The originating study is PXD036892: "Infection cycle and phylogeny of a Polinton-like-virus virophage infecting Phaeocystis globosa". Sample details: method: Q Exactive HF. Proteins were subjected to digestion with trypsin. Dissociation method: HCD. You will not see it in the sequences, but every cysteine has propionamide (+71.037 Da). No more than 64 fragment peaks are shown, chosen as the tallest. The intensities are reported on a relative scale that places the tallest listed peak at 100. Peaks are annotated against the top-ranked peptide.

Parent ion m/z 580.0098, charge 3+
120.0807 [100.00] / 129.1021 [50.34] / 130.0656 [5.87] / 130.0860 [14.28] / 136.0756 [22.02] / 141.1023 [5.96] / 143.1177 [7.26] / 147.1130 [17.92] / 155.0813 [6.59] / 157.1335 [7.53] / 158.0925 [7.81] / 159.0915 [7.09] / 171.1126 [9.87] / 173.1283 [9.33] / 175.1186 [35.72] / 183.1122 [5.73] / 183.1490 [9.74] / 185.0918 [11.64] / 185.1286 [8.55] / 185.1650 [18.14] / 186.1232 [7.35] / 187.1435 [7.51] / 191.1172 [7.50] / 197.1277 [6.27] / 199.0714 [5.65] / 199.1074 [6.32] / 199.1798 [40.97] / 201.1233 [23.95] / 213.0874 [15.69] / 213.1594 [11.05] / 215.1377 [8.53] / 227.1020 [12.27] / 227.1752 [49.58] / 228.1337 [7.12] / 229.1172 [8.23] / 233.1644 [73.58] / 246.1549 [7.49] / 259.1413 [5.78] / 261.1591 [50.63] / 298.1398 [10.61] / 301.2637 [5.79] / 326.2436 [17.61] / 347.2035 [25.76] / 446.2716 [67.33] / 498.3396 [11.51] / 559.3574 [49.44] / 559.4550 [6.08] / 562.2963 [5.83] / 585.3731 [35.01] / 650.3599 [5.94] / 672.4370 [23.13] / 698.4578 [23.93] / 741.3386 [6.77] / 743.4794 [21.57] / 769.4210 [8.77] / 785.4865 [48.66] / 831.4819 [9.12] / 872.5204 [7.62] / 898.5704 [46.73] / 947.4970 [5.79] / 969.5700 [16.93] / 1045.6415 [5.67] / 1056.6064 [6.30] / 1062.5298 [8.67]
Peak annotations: 199.1798: a2 | 227.1752: b2 | 228.1337: LGG internal | 259.1413: y2-NH3 | 298.1398: PEA internal | 326.2436: b3 | 347.2035: y3 | 446.2716: y4 | 559.3574: y5 | 672.4370: y6 | 743.4794: y7 | 872.5204: y8 | 969.5700: y9 | 1056.6064: y10
Rank 1: LLVLGGESPEAIIVASR(me)
Confidence: 0.25
Precursor neutral mass: 1737.008 Da